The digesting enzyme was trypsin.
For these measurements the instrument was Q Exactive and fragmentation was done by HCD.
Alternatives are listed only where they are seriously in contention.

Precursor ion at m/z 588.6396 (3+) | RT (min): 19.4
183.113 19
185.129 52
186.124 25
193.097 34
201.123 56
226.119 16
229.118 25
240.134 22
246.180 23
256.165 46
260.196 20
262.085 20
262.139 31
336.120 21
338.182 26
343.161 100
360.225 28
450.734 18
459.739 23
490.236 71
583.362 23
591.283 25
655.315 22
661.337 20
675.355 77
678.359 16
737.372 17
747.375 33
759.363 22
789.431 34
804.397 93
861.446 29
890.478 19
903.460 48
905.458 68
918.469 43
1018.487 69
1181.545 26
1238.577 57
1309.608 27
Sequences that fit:
  KALAAAGYDVEK[Carbamidomethyl]NNSR [strong, 90%]
Modifications: carbamidomethylation on K12
Formula: C74H122N24O26
Monoisotopic mass: 1762.8962 Da
Precursor error: +0.4 ppm
Cleavages seen: 8 of 15
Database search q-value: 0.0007
Measured neutral mass: 1762.897 Da
Peak annotations:
- y6, 804.397
- y5, 675.355
- y4, 490.236
- y8, 1018.487
- y10, 1238.577
- int(VE-CO), 201.123
- int(AL), 185.129
- y7, 903.460
- int(ALA), 256.165
- b9, 861.446
- y11, 1309.608
- y5++, 338.182
- y9, 1181.545
- int(VE), 229.118
- y9++, 591.283
- b7, 583.362
- y11++, 655.315
- int(GYD), 336.120
- b2-NH3, 183.113